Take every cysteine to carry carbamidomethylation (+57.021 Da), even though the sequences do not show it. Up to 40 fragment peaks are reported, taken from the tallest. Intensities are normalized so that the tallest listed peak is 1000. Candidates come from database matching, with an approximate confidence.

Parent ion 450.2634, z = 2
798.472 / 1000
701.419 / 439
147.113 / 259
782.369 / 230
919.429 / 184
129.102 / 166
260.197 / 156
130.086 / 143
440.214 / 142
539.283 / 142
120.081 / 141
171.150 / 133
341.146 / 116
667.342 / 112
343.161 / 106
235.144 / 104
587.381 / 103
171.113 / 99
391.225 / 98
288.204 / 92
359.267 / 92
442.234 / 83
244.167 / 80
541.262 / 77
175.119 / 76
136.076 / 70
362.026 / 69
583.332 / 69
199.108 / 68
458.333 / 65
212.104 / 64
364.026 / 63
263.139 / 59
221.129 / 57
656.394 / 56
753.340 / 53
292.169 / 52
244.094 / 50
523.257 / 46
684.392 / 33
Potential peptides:
* TPNEVVIK [99%]
Calculated monoisotopic mass: 898.5124 Da; Mass error: -0.2 ppm; Matched intensity: 66%; Bonds covered: 7 of 7; Precursor neutral mass: 898.512 Da
Ion assignments: y1-H2O+ (129.102), y1-NH3+ (130.086), y1+ (147.113), a2+ (171.113), b2+ (199.108), int PN (212.104), int NE (244.094), y2+ (260.197), int PNE (341.146), int NEV (343.161), y3+ (359.267), y7-NH3++ (391.225), int PNEV (440.214), y4+ (458.333), b5-H2O+ (523.257), int PNEVV (539.283), b5+ (541.262), y5+ (587.381), y6-NH3+ (684.392), y6+ (701.419), y7+ (798.472)

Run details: Species in the dataset: Spodoptera frugiperda and Trichoplusia ni. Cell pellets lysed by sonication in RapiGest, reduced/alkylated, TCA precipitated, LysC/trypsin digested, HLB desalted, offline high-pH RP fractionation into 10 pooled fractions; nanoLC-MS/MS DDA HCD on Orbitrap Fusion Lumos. Peptides were produced with trypsin as the protease. Peaks come from MaxQuant's processed lists, in which most multiply charged fragments are given as 1+.